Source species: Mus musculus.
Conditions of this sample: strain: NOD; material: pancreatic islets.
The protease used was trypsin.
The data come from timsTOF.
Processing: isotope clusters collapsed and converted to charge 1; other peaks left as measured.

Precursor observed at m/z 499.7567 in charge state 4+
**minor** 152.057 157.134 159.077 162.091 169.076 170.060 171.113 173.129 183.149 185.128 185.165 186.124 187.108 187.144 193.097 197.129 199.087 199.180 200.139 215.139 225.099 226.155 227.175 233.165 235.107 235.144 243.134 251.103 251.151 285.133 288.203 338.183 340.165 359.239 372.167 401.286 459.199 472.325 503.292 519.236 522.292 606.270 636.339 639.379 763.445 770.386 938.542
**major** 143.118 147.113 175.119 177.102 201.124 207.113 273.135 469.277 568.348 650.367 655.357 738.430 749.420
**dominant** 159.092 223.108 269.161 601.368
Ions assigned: 175.119 = y1 +R, 359.239 = y3 +LA, 472.325 = y4 +L, 601.368 = y5 +E, 738.430 = y6 +H, 938.542 = y8 +SL, 273.135 = a2, 338.183 = int. SLH, 159.092 = imm(W)
Rank 1: NWVYSHDGVSLHELLAR
Conf.: 0.90
PTMs: none
Calculated monoisotopic mass: 1994.9963 Da
Share of listed intensity explained: 23%
Bond coverage: 6 of 16
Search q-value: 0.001
Taxon: Mus musculus
Neutral mass: 1994.998 Da